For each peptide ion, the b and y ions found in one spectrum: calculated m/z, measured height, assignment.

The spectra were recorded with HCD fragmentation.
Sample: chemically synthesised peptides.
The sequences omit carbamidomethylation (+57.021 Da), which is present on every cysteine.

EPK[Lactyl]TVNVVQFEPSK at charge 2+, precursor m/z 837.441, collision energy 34
m/z 147.1128 intensiteit 19 <y1>,
m/z 227.1026 intensiteit 4 <b2>,
m/z 234.1448 intensiteit 13 <y2>,
m/z 331.1976 intensiteit 100 <y3>,
m/z 427.2187 intensiteit 12 <b3>,
m/z 460.2402 intensiteit 19 <y4>,
m/z 607.3086 intensiteit 20 <y5>,
m/z 735.3672 intensiteit 20 <y6>,
m/z 772.9196 intensiteit 5 <y13 2+>,
m/z 834.4356 intensiteit 33 <y7>,
m/z 933.5040 intensiteit 19 <y8>,
m/z 1047.5470 intensiteit 62 <y9>,
m/z 1146.6154 intensiteit 26 <y10>,
m/z 1247.6631 intensiteit 28 <y11>,
m/z 1440.7369 intensiteit 4 <b12>

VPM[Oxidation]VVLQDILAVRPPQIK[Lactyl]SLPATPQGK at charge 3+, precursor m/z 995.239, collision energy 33
m/z 147.1128 intensiteit 28 <y1>,
m/z 197.1284 intensiteit 39 <b2>,
m/z 204.1343 intensiteit 17 <y2>,
m/z 332.1928 intensiteit 9 <y3>,
m/z 344.1638 intensiteit 47 <b3>,
m/z 429.2456 intensiteit 100 <y4>,
m/z 443.2323 intensiteit 42 <b4>,
m/z 530.2933 intensiteit 14 <y5>,
m/z 542.3007 intensiteit 25 <b5>,
m/z 698.3832 intensiteit 52 <y7>,
m/z 767.4354 intensiteit 8 <y14 2+>,
m/z 845.4860 intensiteit 12 <y15 2+>,
m/z 895.0201 intensiteit 14 <y16 2+>,
m/z 898.4993 intensiteit 17 <y9>,
m/z 930.5387 intensiteit 13 <y17 2+>,
m/z 987.0807 intensiteit 24 <y18 2+>,
m/z 1043.6083 intensiteit 18 <b18 2+>,
m/z 1043.6228 intensiteit 18 <y19 2+>,
m/z 1101.1362 intensiteit 14 <y20 2+>,
m/z 1165.1655 intensiteit 27 <y21 2+>,
m/z 1221.7075 intensiteit 43 <y22 2+>,
m/z 1271.2418 intensiteit 29 <y23 2+>,
m/z 1533.8635 intensiteit 13 <y14>,
m/z 1773.0092 intensiteit 9 <b16>

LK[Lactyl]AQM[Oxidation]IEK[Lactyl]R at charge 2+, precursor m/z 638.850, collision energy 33
m/z 175.1190 intensiteit 21 <y1>,
m/z 314.2074 intensiteit 41 <b2>,
m/z 375.2350 intensiteit 21 <y2>,
m/z 385.2445 intensiteit 17 <b3>,
m/z 504.2776 intensiteit 18 <y3>,
m/z 513.3031 intensiteit 2 <b4>,
m/z 582.3081 intensiteit 9 <y8 2+>,
m/z 617.3617 intensiteit 14 <y4>,
m/z 660.3385 intensiteit 2 <b5>,
m/z 764.3971 intensiteit 18 <y5>,
m/z 892.4557 intensiteit 25 <y6>,
m/z 963.4928 intensiteit 100 <y7>,
m/z 1163.6089 intensiteit 6 <y8>

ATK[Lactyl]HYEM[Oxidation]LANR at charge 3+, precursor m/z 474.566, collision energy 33
m/z 173.0921 intensiteit 18 <b2>,
m/z 175.1190 intensiteit 100 <y1>,
m/z 187.1077 intensiteit 4 <b3 2+>,
m/z 289.1619 intensiteit 25 <y2>,
m/z 360.1990 intensiteit 83 <y3>,
m/z 373.2082 intensiteit 3 <b3>,
m/z 375.1842 intensiteit 11 <y6 2+>,
m/z 401.6901 intensiteit 9 <b6 2+>,
m/z 473.2831 intensiteit 69 <y4>,
m/z 510.2671 intensiteit 12 <b4>,
m/z 525.2453 intensiteit 40 <y8 2+>,
m/z 620.3185 intensiteit 20 <y5>,
m/z 625.3033 intensiteit 10 <y9 2+>,
m/z 675.8271 intensiteit 10 <y10 2+>,
m/z 749.3610 intensiteit 38 <y6>,
m/z 802.3730 intensiteit 17 <b6>,
m/z 912.4244 intensiteit 31 <y7>,
m/z 949.4084 intensiteit 6 <b7>,
m/z 1049.4833 intensiteit 11 <y8>

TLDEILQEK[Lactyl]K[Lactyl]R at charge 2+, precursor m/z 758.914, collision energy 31
m/z 175.1190 intensiteit 31 <y1>,
m/z 215.1390 intensiteit 35 <b2>,
m/z 330.1660 intensiteit 42 <b3>,
m/z 375.2350 intensiteit 12 <y2>,
m/z 416.7298 intensiteit 2 <y5 2+>,
m/z 459.2086 intensiteit 43 <b4>,
m/z 473.2718 intensiteit 2 <y6 2+>,
m/z 572.2926 intensiteit 18 <b5>,
m/z 575.3511 intensiteit 29 <y3>,
m/z 671.8586 intensiteit 1 <b10 2+>,
m/z 685.3767 intensiteit 2 <b6>,
m/z 704.3937 intensiteit 37 <y4>,
m/z 813.4352 intensiteit 1 <b7>,
m/z 832.4523 intensiteit 67 <y5>,
m/z 945.5364 intensiteit 100 <y6>,
m/z 1058.6205 intensiteit 28 <y7>,
m/z 1187.6631 intensiteit 11 <y8>,
m/z 1302.6899 intensiteit 38 <y9>

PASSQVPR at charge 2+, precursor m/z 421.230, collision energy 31
m/z 169.0972 intensiteit 52 <b2>,
m/z 175.1190 intensiteit 88 <y1>,
m/z 250.1530 intensiteit 6 <y4 2+>,
m/z 256.1292 intensiteit 11 <b3>,
m/z 272.1717 intensiteit 23 <y2>,
m/z 293.6690 intensiteit 2 <y5 2+>,
m/z 337.1850 intensiteit 7 <y6 2+>,
m/z 371.2401 intensiteit 9 <y3>,
m/z 471.2198 intensiteit 10 <b5>,
m/z 499.2987 intensiteit 13 <y4>,
m/z 570.2882 intensiteit 4 <b6>,
m/z 586.3307 intensiteit 18 <y5>,
m/z 667.3409 intensiteit 2 <b7>,
m/z 673.3628 intensiteit 100 <y6>,
m/z 744.3999 intensiteit 86 <y7>

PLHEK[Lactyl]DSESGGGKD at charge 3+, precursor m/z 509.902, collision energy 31
m/z 134.0448 intensiteit 2 <y1>,
m/z 211.1441 intensiteit 1 <b2>,
m/z 260.6217 intensiteit 6 <y6 2+>,
m/z 262.1397 intensiteit 16 <y2>,
m/z 319.1612 intensiteit 19 <y3>,
m/z 339.1845 intensiteit 19 <b5 2+>,
m/z 348.2030 intensiteit 17 <b3>,
m/z 376.1827 intensiteit 16 <y4>,
m/z 396.6980 intensiteit 58 <b6 2+>,
m/z 433.2041 intensiteit 64 <y5>,
m/z 440.2140 intensiteit 42 <b7 2+>,
m/z 477.2456 intensiteit 20 <b4>,
m/z 504.7353 intensiteit 9 <b8 2+>,
m/z 520.2361 intensiteit 100 <y6>,
m/z 526.2305 intensiteit 3 <y10 2+>,
m/z 548.2513 intensiteit 1 <b9 2+>,
m/z 576.7620 intensiteit 3 <b10 2+>,
m/z 633.7835 intensiteit 2 <b12 2+>,
m/z 649.2787 intensiteit 15 <y7>,
m/z 659.2813 intensiteit 2 <y12 2+>,
m/z 677.3617 intensiteit 20 <b5>,
m/z 715.8234 intensiteit 6 <y13 2+>,
m/z 736.3108 intensiteit 10 <y8>,
m/z 792.3887 intensiteit 18 <b6>,
m/z 851.3377 intensiteit 5 <y9>,
m/z 879.4207 intensiteit 13 <b7>,
m/z 1008.4633 intensiteit 3 <b8>

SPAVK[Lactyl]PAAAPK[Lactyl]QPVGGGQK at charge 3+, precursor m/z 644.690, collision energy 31
m/z 147.1128 intensiteit 12 <y1>,
m/z 185.0921 intensiteit 7 <b2>,
m/z 195.1108 intensiteit 1 <y4 2+>,
m/z 256.1292 intensiteit 10 <b3>,
m/z 275.1714 intensiteit 3 <y2>,
m/z 278.1605 intensiteit 2 <b5 2+>,
m/z 321.6821 intensiteit 15 <y7 2+>,
m/z 326.6869 intensiteit 9 <b6 2+>,
m/z 332.1928 intensiteit 4 <y3>,
m/z 355.1976 intensiteit 11 <b4>,
m/z 362.2054 intensiteit 20 <b7 2+>,
m/z 389.2143 intensiteit 4 <y4>,
m/z 397.7240 intensiteit 8 <b8 2+>,
m/z 433.2425 intensiteit 2 <b9 2+>,
m/z 446.2358 intensiteit 26 <y5>,
m/z 485.7694 intensiteit 3 <y9 2+>,
m/z 534.2958 intensiteit 68 <y10 2+>,
m/z 545.3042 intensiteit 8 <y6>,
m/z 555.3137 intensiteit 34 <b5>,
m/z 569.8144 intensiteit 5 <y11 2+>,
m/z 581.8270 intensiteit 1 <b11 2+>,
m/z 605.3329 intensiteit 1 <y12 2+>,
m/z 640.8515 intensiteit 1 <y13 2+>,
m/z 642.3569 intensiteit 100 <y7>,
m/z 652.3665 intensiteit 3 <b6>,
m/z 689.3779 intensiteit 2 <y14 2+>,
m/z 723.4036 intensiteit 8 <b7>,
m/z 743.9169 intensiteit 1 <b14 2+>,
m/z 770.4155 intensiteit 13 <y8>,
m/z 772.4276 intensiteit 1 <b15 2+>,
m/z 789.4359 intensiteit 1 <y15 2+>,
m/z 794.4407 intensiteit 22 <b8>,
m/z 829.4490 intensiteit 1 <b17 2+>,
m/z 865.4778 intensiteit 31 <b9>,
m/z 962.5306 intensiteit 2 <b10>,
m/z 970.5316 intensiteit 7 <y9>,
m/z 1067.5844 intensiteit 26 <y10>,
m/z 1138.6215 intensiteit 2 <y11>,
m/z 1162.6466 intensiteit 1 <b11>,
m/z 1209.6586 intensiteit 1 <y12>,
m/z 1280.6957 intensiteit 1 <y13>,
m/z 1290.7052 intensiteit 2 <b12>,
m/z 1377.7485 intensiteit 1 <y14>

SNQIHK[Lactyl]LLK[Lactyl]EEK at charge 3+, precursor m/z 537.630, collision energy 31
m/z 147.1128 intensiteit 100 <y1>,
m/z 202.0822 intensiteit 38 <b2>,
m/z 203.1026 intensiteit 11 <y3 2+>,
m/z 276.1554 intensiteit 70 <y2>,
m/z 303.1607 intensiteit 11 <y4 2+>,
m/z 359.7027 intensiteit 4 <y5 2+>,
m/z 390.7036 intensiteit 6 <b6 2+>,
m/z 405.1980 intensiteit 23 <y3>,
m/z 443.2249 intensiteit 26 <b4>,
m/z 447.2456 intensiteit 5 <b7 2+>,
m/z 516.3028 intensiteit 26 <y7 2+>,
m/z 580.2838 intensiteit 12 <b5>,
m/z 584.8323 intensiteit 82 <y8 2+>,
m/z 605.3141 intensiteit 70 <y4>,
m/z 641.3743 intensiteit 52 <y9 2+>,
m/z 705.4036 intensiteit 16 <y10 2+>,
m/z 718.3981 intensiteit 65 <y5>,
m/z 762.4250 intensiteit 45 <y11 2+>,
m/z 780.3999 intensiteit 5 <b6>,
m/z 831.4822 intensiteit 27 <y6>,
m/z 1006.5680 intensiteit 5 <b8>,
m/z 1031.5983 intensiteit 11 <y7>,
m/z 1168.6572 intensiteit 6 <y8>,
m/z 1281.7413 intensiteit 1 <y9>

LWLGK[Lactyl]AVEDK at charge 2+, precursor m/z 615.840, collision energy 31
m/z 147.1128 intensiteit 20 <y1>,
m/z 262.1397 intensiteit 18 <y2>,
m/z 300.1707 intensiteit 96 <b2>,
m/z 391.1823 intensiteit 10 <y3>,
m/z 409.7163 intensiteit 2 <y7 2+>,
m/z 413.2547 intensiteit 3 <b3>,
m/z 466.2584 intensiteit 7 <y8 2+>,
m/z 490.2508 intensiteit 18 <y4>,
m/z 559.2980 intensiteit 1 <y9 2+>,
m/z 561.2878 intensiteit 16 <y5>,
m/z 670.3923 intensiteit 4 <b5>,
m/z 741.4294 intensiteit 1 <b6>,
m/z 761.4039 intensiteit 9 <y6>,
m/z 818.4254 intensiteit 89 <y7>,
m/z 840.4978 intensiteit 1 <b7>,
m/z 931.5095 intensiteit 100 <y8>,
m/z 1117.5887 intensiteit 9 <y9>

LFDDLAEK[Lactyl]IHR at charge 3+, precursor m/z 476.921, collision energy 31
m/z 156.5926 intensiteit 3 <y2 2+>,
m/z 175.1190 intensiteit 100 <y1>,
m/z 261.1598 intensiteit 25 <b2>,
m/z 312.1779 intensiteit 62 <y2>,
m/z 376.1867 intensiteit 8 <b3>,
m/z 377.7140 intensiteit 13 <y5 2+>,
m/z 413.2325 intensiteit 46 <y6 2+>,
m/z 425.2619 intensiteit 39 <y3>,
m/z 469.7745 intensiteit 41 <y7 2+>,
m/z 491.2137 intensiteit 7 <b4>,
m/z 527.2880 intensiteit 23 <y8 2+>,
m/z 584.8015 intensiteit 63 <y9 2+>,
m/z 604.2977 intensiteit 1 <b5>,
m/z 625.3780 intensiteit 38 <y4>,
m/z 627.8219 intensiteit 1 <b10 2+>,
m/z 658.3357 intensiteit 53 <y10 2+>,
m/z 754.4206 intensiteit 63 <y5>,
m/z 825.4577 intensiteit 99 <y6>,
m/z 938.5418 intensiteit 18 <y7>,
m/z 1053.5687 intensiteit 12 <y8>,
m/z 1168.5957 intensiteit 10 <y9>